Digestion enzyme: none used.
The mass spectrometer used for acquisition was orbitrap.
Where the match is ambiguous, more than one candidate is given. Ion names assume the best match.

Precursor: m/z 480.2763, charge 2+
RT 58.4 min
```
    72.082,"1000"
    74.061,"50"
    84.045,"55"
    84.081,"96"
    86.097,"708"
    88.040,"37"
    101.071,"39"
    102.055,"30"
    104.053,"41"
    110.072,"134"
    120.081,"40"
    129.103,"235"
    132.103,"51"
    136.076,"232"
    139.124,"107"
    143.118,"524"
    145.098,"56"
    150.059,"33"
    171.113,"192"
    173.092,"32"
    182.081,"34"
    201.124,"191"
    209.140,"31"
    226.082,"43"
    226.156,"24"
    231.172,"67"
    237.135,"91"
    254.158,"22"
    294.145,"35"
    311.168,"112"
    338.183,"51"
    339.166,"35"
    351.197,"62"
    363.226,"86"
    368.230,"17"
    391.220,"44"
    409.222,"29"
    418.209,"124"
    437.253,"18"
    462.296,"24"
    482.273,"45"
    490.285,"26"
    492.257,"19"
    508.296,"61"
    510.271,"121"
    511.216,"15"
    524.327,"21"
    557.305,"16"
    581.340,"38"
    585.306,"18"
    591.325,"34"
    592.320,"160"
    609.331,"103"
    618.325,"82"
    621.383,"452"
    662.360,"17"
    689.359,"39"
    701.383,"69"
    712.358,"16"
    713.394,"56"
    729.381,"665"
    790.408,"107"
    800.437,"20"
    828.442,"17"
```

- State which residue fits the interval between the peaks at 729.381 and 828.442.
  Gap: 99.061 | Match: valine (V) | Residue mass: 99.068

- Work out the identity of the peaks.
  132.103 [y1 +L]; 231.172 [y2 +V]; 368.230 [y3 +H]; 524.327 [y4 +R]; 621.383 [y5 +P]; 226.082 [b2 +(pyro)-QN]; 339.166 [b3 +I]; 592.320 [b5 +PR]; 729.381 [b6 +H]; 828.442 [b7 +V]; 254.158 [y4-NH3^2+]; 418.209 [b4-H2O]; 712.358 [b6-NH3]; 84.045 [a1]; 311.168 [a3]; 701.383 [a6]; 209.140 [int HV-CO]; 237.135 [int HV]; 391.220 [int PRH]; 490.285 [int PRHV]; 72.082 [imm V]; 86.097 [imm L/I]; 101.071 [imm Q]; 110.072 [imm H]

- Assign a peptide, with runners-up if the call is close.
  {"(pyro)-QNIPRHVL": "99%"}

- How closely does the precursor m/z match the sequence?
  The error is +3.3 ppm relative to the theoretical m/z of 480.2747.

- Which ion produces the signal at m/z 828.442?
  m/z 828.442 corresponds to b7, i.e. the first 7 residues (QNIPRHV), charge 1+.

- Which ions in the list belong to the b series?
  b2, b3, b5, b6 and b7.